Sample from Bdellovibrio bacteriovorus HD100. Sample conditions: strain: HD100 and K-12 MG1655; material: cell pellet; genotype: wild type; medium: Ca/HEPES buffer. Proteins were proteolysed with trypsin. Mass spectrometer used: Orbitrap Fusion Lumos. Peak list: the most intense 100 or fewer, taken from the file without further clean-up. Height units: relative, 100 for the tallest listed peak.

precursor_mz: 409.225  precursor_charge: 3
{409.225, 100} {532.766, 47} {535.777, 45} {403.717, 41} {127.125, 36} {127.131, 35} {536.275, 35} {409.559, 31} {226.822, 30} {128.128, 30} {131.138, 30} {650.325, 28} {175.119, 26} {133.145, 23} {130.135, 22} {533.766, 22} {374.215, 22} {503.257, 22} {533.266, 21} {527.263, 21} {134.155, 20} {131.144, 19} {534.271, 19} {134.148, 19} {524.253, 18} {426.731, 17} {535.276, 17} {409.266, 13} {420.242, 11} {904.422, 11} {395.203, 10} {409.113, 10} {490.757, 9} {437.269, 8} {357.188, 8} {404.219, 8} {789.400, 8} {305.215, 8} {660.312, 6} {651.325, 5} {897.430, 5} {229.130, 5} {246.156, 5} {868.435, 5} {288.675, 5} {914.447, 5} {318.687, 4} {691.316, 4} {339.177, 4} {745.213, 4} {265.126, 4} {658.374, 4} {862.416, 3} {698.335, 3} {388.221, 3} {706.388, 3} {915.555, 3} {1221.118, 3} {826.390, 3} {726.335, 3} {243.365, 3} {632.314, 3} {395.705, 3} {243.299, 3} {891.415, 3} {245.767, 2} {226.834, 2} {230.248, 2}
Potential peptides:
1. [+304.2071]-DRFEQAR - high
Elemental formula: C46[13C]7H85N15[15N]2O16
Bonds covered: 6 of 6
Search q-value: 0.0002
Protein match: Uncharacterized protein (Bd2187, Q6ML35)
Position in protein: 57-63
Precursor neutral mass: 1224.653 Da
Order not shown by the fragments: none
Annotated peaks: 127.125 = tag reporter | 127.131 = tag reporter | 128.128 = tag reporter | 130.135 = tag reporter | 131.138 = tag reporter | 131.144 = tag reporter | 133.145 = tag reporter | 134.148 = tag reporter | 134.155 = tag reporter | 175.119 = y1 | 229.130 = y2-NH3 | 246.156 = y2 | 288.675 = b2++ | 305.215 = whole tag | 357.188 = y3-NH3 | 374.215 = y3 | 395.203 = y6-NH3++ | 395.705 = y6-NH3++ M+1 | 403.717 = y6++ | 404.219 = y6++ M+1 | 409.225 = prec+++ | 409.559 = prec+++ M+1 | 420.242 = b1 | 426.731 = b4++ | 490.757 = b5++ | 503.257 = y4 | 632.314 = y5-H2O | 650.325 = y5 | 651.325 = y5 M+1 | 706.388 = b3-NH3 | 789.400 = y6-NH3